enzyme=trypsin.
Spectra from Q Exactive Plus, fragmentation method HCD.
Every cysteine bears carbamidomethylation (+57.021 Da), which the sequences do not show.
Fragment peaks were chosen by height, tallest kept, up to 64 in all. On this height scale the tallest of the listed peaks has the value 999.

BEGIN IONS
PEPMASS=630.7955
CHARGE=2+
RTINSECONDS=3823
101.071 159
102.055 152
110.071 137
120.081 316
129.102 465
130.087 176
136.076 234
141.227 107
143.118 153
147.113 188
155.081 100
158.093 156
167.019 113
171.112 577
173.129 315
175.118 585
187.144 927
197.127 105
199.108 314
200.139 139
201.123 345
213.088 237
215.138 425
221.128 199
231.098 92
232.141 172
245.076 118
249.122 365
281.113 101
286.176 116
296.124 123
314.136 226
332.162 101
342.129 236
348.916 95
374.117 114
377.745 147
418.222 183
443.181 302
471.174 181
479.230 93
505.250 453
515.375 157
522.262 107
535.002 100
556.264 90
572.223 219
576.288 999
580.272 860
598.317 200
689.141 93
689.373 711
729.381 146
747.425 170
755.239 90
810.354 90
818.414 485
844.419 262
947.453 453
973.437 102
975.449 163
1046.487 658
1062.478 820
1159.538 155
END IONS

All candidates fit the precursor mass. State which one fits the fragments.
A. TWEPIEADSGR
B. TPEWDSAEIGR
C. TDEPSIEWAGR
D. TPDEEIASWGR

Chosen: D (TPDEEIASWGR).

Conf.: 99%
Labelled peaks: 175.118: y1 +R; 232.141: y2 +G; 418.222: y3 +W; 505.250: y4 +S; 576.288: y5 +A; 689.373: y6 +I; 818.414: y7 +E; 947.453: y8 +E; 1062.478: y9 +D; 1159.538: y10 +P; 580.272: y10^2; 199.108: b2 +TP; 314.136: b3 +D; 443.181: b4 +E; 572.223: b5 +E; 158.093: y1-NH3; 296.124: b3-H2O; 171.112: a2; 213.088: int(PD); 245.076: int(DE); 342.129: int(PDE); 374.117: int(DEE); 471.174: int(PDEE); 102.055: imm(E)